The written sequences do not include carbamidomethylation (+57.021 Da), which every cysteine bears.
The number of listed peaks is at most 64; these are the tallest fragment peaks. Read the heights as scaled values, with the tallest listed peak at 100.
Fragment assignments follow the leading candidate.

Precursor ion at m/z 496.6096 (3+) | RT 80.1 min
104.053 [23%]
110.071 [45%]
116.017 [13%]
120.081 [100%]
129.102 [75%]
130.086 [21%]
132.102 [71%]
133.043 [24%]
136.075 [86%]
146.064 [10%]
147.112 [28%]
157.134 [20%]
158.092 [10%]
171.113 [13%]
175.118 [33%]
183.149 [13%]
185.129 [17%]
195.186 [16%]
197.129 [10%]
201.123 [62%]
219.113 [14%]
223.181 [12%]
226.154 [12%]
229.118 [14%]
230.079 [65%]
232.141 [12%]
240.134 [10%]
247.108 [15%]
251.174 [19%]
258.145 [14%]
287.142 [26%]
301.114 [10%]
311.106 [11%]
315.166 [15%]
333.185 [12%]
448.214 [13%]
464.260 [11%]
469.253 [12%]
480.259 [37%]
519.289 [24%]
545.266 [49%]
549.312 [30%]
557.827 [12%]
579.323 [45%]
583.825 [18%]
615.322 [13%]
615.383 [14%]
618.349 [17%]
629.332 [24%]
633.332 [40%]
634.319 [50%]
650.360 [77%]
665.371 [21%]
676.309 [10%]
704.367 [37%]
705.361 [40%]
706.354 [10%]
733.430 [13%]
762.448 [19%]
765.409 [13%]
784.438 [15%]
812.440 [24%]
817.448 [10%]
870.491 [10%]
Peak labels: 110.07 is H immonium, 132.10 is y1, 133.04 is C(cam) immonium, 226.15 is b2, 448.21 is y4, 464.26 is b9^2, 549.31 is b11^2, 629.33 is b12^2, 733.43 is b7, 870.49 is b8
Call: KPIGSLHHGLGCVL, high
Formula: C66H110N20O17S; Theoretical neutral mass: 1486.8079 Da; Precursor mass error: -0.6 ppm; Matched intensity: 15%; Bond coverage: 8 of 13; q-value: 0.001; Protein: IQ motif and SEC7 domain-containing protein 1 (Iqsec1, Q8R0S2); Protein's organism: Mus musculus; Cleavage: one end was not made by the enzyme

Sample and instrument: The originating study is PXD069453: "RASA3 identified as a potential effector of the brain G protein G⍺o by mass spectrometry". The specimen is from Mus musculus. Experimental condition: material: whole brain lysate immunoprecipitate; treatment: anti-Gαo IP, GDP; dose: 100 µM nucleotide; extract: gel plug in-gel tryptic digest. Digestion protease: trypsin. The instrument used was Q Exactive Plus.